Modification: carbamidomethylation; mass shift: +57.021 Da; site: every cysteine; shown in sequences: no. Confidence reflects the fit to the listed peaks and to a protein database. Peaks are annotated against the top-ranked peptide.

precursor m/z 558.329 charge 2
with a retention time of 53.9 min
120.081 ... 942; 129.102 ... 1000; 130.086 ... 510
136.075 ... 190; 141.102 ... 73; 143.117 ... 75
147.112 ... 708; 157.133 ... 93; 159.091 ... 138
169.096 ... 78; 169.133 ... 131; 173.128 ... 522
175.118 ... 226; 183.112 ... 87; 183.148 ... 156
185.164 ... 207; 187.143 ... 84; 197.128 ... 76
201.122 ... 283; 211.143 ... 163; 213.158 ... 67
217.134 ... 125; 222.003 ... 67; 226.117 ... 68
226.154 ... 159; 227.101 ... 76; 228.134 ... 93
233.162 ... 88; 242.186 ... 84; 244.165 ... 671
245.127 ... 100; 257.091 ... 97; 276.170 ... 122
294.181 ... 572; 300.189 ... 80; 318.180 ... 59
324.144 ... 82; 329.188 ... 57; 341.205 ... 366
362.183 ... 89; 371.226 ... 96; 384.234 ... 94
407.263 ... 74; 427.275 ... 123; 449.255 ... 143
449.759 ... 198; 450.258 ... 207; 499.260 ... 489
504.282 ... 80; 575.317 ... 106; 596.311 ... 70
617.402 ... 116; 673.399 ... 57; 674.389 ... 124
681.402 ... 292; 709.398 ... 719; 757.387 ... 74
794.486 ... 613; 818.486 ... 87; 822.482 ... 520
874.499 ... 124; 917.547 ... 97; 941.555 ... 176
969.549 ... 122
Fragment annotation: 129.102 y1-18, 120.081 Imm-F, 709.398 b7, 147.112 y1, 794.486 a8, 294.181 y2, 822.482 b8, 130.086 y1-17, 499.260 b5, 681.402 a7, 941.555 a9, 969.549 b9, 276.170 y2-18, 617.402 y5, 384.234 b4, 228.134 b3, 407.263 y3, 596.311 b6
First choice: GGLRDPLIFK - very strong
Modifications: none
Chemical formula: C52H86N14O13
Theoretical neutral mass: 1114.6499 Da
Backbone bonds with an ion: 7 of 9
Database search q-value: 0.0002
Protein match: Lysine-specific demethylase 2A (Kdm2a, P59997)
Species: Mus musculus
Observed mass: 1114.643 Da

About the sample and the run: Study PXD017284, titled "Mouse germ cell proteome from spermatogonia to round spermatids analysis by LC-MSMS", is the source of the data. The sample was prepared from Mus musculus. Sample details: material: male germ cells; fraction: fraction 5. Protease for the digest: trypsin. The fragmentation method was HCD, and the measurements were made on Q Exactive HF.